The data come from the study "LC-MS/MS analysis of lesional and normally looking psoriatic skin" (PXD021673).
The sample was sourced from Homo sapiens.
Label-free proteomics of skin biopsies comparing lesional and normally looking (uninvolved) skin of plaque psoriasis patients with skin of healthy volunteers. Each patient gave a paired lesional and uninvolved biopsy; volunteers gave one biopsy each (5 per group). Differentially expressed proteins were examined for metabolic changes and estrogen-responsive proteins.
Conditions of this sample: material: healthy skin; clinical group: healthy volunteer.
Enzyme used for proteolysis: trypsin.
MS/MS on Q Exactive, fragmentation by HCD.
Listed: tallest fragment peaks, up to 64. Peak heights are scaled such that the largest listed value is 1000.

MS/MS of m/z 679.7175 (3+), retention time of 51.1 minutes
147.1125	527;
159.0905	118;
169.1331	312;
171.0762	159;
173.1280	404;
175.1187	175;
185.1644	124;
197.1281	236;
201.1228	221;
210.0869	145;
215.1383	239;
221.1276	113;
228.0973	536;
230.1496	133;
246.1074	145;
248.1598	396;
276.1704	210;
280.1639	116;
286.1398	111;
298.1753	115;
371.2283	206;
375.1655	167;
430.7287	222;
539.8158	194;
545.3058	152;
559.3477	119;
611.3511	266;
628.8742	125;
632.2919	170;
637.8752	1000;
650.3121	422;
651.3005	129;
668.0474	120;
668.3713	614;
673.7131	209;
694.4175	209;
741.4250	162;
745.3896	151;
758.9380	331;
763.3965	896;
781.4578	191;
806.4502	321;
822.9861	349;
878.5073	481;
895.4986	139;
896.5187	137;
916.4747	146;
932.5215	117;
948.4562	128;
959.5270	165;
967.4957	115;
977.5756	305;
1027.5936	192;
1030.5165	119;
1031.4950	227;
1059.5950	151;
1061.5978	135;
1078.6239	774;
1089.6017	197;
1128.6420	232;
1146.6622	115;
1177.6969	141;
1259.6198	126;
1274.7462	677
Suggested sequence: GSTFKEIPVTVYRPTLTK
Estimated confidence: very strong, 99%
PTMs: none | Elemental formula: C94H153N23O27 | Calculated monoisotopic mass: 2036.1306 Da | Precursor error: +0.0 ppm | Matched intensity: 68% | Backbone bonds with an ion: 12 of 17 | Source protein: Isoform 3 of Periostin (POSTN, Q15063-3) | Observed mass: 2036.131 Da | Residues whose order the peaks leave open: G1-T3, Y12-R13, P14-L16
Fragment assignments: y1 = 147.1125 | internal-PV-CO = 169.1331 | internal-VT-CO = 173.1280 | internal-PV = 197.1281 | internal-VT = 201.1228 | internal-TL = 215.1383 | b3-H2O = 228.0973 | y2-H2O = 230.1496 | b3 = 246.1074 | y2 = 248.1598 | internal-FK = 276.1704 | internal-PVT-H2O = 280.1639 | internal-PVT = 298.1753 | internal-KEI = 371.2283 | b4-H2O = 375.1655 | b8^2+ = 430.7287 | y9^2+ = 539.8158 | y5 = 559.3477 | y11-H2O^2+ = 628.8742 | y11^2+ = 637.8752 | b6 = 650.3121 | precursor-H2O^3+ = 673.7131 | y12^2+ = 694.4175 | b7-H2O = 745.3896 | y13^2+ = 758.9380 | b7 = 763.3965 | y14^2+ = 822.9861 | y7 = 878.5073 | b16^2+ = 895.4986 | y15^2+ = 896.5187 | y8 = 977.5756 | y9-NH3 = 1061.5978 | y9 = 1078.6239 | y10 = 1177.6969 | y11 = 1274.7462